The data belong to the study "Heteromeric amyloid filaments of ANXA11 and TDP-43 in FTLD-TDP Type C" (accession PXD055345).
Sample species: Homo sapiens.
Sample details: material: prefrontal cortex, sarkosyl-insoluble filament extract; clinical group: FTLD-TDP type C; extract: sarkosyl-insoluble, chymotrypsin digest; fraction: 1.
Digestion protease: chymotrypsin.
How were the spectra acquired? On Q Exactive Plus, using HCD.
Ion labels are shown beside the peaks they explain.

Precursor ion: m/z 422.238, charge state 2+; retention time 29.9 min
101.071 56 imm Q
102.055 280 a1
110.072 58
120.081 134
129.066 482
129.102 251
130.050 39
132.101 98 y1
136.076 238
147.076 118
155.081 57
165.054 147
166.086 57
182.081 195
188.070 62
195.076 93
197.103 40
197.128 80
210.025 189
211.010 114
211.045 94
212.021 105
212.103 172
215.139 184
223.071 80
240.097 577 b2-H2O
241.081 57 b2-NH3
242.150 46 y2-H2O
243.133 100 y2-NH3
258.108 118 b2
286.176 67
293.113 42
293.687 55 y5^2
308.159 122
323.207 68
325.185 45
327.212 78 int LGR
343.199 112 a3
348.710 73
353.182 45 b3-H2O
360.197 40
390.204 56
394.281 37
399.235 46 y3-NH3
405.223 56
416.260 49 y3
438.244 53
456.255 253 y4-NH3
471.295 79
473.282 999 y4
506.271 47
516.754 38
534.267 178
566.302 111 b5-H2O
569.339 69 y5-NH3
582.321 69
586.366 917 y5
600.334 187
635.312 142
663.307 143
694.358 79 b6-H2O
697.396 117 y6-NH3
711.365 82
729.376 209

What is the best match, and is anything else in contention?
{"EQLGRQL": "99%"}

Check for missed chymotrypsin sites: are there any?
1 skipped, after L3.

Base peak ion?
It is y4 at m/z 473.282: the last 4 residues (GRQL), charge 1+.

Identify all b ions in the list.
b2.

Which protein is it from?
Plectin (PLEC, Q15149), residues 1340 to 1346.